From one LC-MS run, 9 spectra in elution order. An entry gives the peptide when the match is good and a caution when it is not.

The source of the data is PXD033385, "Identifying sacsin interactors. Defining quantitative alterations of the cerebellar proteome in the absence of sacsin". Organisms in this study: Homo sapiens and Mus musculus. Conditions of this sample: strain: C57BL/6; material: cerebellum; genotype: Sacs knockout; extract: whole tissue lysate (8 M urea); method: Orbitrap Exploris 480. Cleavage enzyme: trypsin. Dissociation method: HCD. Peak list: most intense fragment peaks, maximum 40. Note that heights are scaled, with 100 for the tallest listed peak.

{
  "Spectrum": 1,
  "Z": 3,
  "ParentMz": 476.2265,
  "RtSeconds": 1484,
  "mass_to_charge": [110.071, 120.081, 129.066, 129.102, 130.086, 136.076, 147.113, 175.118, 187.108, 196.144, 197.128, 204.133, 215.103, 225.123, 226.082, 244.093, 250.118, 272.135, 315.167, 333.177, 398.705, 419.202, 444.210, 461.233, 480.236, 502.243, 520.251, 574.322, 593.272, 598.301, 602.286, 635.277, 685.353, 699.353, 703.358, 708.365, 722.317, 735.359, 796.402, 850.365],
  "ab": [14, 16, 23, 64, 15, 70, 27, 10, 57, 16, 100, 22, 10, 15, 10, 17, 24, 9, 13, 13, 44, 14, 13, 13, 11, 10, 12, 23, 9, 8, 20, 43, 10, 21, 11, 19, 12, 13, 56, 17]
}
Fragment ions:
129.102 → y1-H2O
130.086 → y1-NH3
136.076 → imm(Y)
147.113 → y1
197.128 → a2
225.123 → b2
226.082 → internal-EN-H2O
244.093 → internal-EN
398.705 → y6 2+
480.236 → y7 2+
593.272 → y9-NH3 2+
598.301 → y4
699.353 → y5
796.402 → y6
Likeliest peptide: (pyro)-EIENYPTC(cam)YKK
Certainty: leaning, 70%
Observed mass: 1425.658 Da

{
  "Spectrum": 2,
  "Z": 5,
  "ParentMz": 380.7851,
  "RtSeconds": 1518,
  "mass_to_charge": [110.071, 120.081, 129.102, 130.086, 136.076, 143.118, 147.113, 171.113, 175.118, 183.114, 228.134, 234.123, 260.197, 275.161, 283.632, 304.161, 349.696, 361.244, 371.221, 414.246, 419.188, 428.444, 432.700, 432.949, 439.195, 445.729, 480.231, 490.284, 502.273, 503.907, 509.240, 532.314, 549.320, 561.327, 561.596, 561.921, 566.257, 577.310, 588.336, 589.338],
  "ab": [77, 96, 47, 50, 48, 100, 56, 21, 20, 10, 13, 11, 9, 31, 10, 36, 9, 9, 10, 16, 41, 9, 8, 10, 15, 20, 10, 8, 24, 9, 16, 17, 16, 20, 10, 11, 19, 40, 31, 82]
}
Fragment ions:
110.071 → imm(H)
120.081 → imm(F)
129.102 → y1-H2O
130.086 → y1-NH3
136.076 → imm(Y)
147.113 → y1
228.134 → b2
260.197 → y2
349.696 → y6 2+
361.244 → y3
439.195 → internal-HAET
480.231 → y12 3+
490.284 → y4
509.240 → y13 3+
561.327 → y5
Likeliest peptide: LNFSHGTH(ox)EYHAETIK
Certainty: doubtful, 30%
Alternatives: LNFSH(ox)GTHEYHAETIK (doubtful, 30%); LNFSHGTHEYH(ox)AETIK (doubtful, 10%)
The doubt is over which residue is modified.
Observed mass: 1898.889 Da

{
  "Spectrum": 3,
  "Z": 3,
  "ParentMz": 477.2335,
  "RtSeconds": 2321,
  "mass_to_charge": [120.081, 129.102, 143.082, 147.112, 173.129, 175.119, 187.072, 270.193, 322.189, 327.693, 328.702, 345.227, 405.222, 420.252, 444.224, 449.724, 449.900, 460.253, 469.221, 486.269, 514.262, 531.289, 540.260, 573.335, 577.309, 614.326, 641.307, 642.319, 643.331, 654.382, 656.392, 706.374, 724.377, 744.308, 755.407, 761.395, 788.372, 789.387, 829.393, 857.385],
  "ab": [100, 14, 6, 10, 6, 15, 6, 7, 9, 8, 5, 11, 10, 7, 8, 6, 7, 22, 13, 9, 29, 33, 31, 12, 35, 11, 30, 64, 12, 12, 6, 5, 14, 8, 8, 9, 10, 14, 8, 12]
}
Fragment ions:
120.081 → imm(F)
175.119 → y1
270.193 → b2
322.189 → y2
405.222 → y3-CH4SO
469.221 → y3
486.269 → a4
514.262 → b4
540.260 → y4
577.309 → y5-CH4SO
614.326 → a5
641.307 → y5
642.319 → b5
724.377 → y6-CH4SO
761.395 → a6
788.372 → y6
789.387 → b6
Likeliest peptide: RIS(fo)EQFTAM(ox)FR
Certainty: fairly confident, 85%
Molecular formula: C62H96N18O19S
Precursor error: -2.3 ppm
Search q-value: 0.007
Observed mass: 1428.679 Da

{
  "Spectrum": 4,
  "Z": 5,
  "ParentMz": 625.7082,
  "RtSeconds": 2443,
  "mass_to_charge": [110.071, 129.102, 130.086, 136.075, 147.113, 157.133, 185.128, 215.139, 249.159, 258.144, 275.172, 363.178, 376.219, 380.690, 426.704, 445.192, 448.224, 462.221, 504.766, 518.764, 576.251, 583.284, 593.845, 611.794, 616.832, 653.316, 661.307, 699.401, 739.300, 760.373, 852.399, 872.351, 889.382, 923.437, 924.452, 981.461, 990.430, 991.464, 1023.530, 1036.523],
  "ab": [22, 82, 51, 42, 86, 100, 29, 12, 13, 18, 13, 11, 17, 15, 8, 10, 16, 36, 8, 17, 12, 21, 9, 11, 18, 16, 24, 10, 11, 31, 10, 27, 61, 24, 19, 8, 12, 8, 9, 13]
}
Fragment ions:
110.071 → imm(H)
129.102 → y1-H2O
130.086 → y1-NH3
136.075 → imm(Y)
147.113 → y1
157.133 → a2
185.128 → b2
215.139 → internal-TL
258.144 → y2-NH3
275.172 → y2
363.178 → internal-PGHA
376.219 → y3
380.690 → b7 2+
445.192 → y8 2+
462.221 → b8 2+
518.764 → b9 2+
583.284 → b10 2+
611.794 → b11 2+
653.316 → b12-H2O 2+
661.307 → b6
760.373 → b7
872.351 → y8-NH3
889.382 → y8
923.437 → b8
990.430 → y9
1036.523 → b9
Likeliest peptide: ALSDHHVYLEGTLLKPNM(ox)VTPGHAC(triox)TQK
Certainty: doubtful, 35%
Observed mass: 3123.505 Da

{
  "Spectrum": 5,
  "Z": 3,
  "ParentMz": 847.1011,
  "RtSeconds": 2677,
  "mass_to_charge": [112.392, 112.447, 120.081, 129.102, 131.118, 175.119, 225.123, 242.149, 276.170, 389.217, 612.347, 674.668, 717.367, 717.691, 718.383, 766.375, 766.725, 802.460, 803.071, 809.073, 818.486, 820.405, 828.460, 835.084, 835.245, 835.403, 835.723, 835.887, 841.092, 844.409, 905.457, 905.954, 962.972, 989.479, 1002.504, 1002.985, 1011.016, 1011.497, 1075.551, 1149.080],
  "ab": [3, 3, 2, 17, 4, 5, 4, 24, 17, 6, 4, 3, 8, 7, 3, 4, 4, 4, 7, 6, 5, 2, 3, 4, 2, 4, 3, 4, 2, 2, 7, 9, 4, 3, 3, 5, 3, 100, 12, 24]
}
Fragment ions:
120.081 → imm(F)
175.119 → y1
225.123 → b2-NH3
242.149 → b2
276.170 → internal-FK
389.217 → b3
612.347 → y11 2+
717.367 → y20 3+
718.383 → y13 2+
809.073 → y22 3+
841.092 → prec-NH3 3+
905.457 → y17 2+
905.954 → y17 2+ 13C
962.972 → y18 2+
1002.985 → y19-NH3 2+
1011.497 → y19 2+
1075.551 → y20 2+
1149.080 → y21 2+
Likeliest peptide: IQFKPDDGTTPDRIAQITGPPDR selected as M+1
Certainty: fairly confident, 90%
Molecular formula: C110H176N32O37
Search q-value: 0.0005
Observed mass: 2538.281 Da (M+1 peak)

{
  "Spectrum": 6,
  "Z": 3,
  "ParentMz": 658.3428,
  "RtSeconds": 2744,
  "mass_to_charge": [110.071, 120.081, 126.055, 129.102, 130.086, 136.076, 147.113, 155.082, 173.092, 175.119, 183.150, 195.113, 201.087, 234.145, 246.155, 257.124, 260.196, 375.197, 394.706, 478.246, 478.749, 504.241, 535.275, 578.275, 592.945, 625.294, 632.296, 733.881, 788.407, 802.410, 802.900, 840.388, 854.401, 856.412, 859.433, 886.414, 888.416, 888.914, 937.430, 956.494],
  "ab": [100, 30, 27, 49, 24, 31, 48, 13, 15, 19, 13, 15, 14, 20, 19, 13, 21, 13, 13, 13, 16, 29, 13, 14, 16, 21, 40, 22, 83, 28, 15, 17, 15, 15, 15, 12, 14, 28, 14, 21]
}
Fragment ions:
110.071 → imm(H)
175.119 → y1
246.155 → y2
257.124 → b2
394.706 → y8 2+
535.275 → y17 3+
578.275 → y6
733.881 → y16 2+
788.407 → y8
802.410 → y17 2+
Likeliest peptide: (carb)-VNIHGGAVSLGHPIGMSGAR
Certainty: doubtful, 35%
Observed mass: 1972.007 Da

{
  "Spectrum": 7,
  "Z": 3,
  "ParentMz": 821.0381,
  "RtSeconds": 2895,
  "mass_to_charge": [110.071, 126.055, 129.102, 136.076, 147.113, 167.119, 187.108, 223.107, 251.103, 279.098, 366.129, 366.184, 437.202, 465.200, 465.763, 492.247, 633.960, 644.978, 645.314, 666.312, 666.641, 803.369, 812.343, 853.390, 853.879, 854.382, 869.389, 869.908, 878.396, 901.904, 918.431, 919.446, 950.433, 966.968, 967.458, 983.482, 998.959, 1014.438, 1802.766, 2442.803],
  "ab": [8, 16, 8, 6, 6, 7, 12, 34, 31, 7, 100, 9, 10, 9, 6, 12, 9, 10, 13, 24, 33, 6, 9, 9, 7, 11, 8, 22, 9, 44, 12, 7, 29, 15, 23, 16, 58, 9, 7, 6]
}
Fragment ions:
110.071 → imm(H)
129.102 → y1-H2O
136.076 → imm(Y)
147.113 → y1
223.107 → a2
251.103 → b2
279.098 → internal-YD
366.129 → b3
437.202 → a4
465.200 → b4
492.247 → y8 2+
853.390 → y14 2+
869.908 → y15-CH4SO 2+
901.904 → y15 2+
918.431 → y16-CH4SO 2+
950.433 → y16 2+
966.968 → y17-CH4SO 2+
983.482 → y8
998.959 → y17 2+
Likeliest peptide: SYDVPPPPM(ox)EPDHPFYS(fo)NISK
Certainty: doubtful, 15%
Alternatives: SYDVPPPPM(ox)EPDHPFYSNIS(fo)K (doubtful, 15%)
The doubt is over which residue is modified.
Observed mass: 2460.092 Da

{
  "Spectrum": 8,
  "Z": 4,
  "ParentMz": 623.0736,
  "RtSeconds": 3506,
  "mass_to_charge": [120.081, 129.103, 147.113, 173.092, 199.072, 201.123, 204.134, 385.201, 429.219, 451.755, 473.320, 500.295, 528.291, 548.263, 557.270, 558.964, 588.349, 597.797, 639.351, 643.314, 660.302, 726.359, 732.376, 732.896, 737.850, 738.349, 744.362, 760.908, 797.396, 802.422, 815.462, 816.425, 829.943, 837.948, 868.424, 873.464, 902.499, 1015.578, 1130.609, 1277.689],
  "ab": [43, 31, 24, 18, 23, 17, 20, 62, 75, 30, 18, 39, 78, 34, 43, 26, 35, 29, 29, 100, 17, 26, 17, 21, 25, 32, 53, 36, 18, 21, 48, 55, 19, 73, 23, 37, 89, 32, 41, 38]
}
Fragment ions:
120.081 → imm(F)
129.103 → y1-H2O
147.113 → y1
173.092 → internal-TA
201.123 → internal-IS
204.134 → y2
429.219 → b5
451.755 → y8 2+
473.320 → y4
500.295 → a6
528.291 → b6
548.263 → b13-H2O 2+
557.270 → b13 2+
558.964 → y16 3+
588.349 → y5
597.797 → b14-H2O 2+
639.351 → y11 2+
643.314 → b7
726.359 → b8-H2O
737.850 → b16 2+
738.349 → b16 2+ 13C
744.362 → b8
760.908 → y14 2+
797.396 → b9-H2O
802.422 → y15 2+
815.462 → y7
837.948 → y16 2+
868.424 → b10-H2O
873.464 → y17 2+
902.499 → y8
1015.578 → y9
1130.609 → y10
1277.689 → y11
Likeliest peptide: RGTGGVDTAAT(-h2o)GSVFDISNLDRLGK
Certainty: fairly confident, 85%
Molecular formula: C105H173N33O37
Precursor error: -0.7 ppm
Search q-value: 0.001
Observed mass: 2488.265 Da

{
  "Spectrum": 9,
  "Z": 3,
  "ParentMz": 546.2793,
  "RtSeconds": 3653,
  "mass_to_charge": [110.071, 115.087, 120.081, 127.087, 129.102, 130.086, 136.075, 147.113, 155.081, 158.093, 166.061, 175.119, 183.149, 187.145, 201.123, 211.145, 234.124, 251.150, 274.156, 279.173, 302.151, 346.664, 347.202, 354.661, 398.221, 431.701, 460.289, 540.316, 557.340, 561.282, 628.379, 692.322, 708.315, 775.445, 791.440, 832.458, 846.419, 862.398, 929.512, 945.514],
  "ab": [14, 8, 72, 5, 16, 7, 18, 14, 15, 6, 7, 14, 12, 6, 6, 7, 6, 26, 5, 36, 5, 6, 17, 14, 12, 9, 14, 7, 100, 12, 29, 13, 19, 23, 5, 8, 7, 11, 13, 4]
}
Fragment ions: none
Likeliest peptide: not identified
Observed mass: 1635.816 Da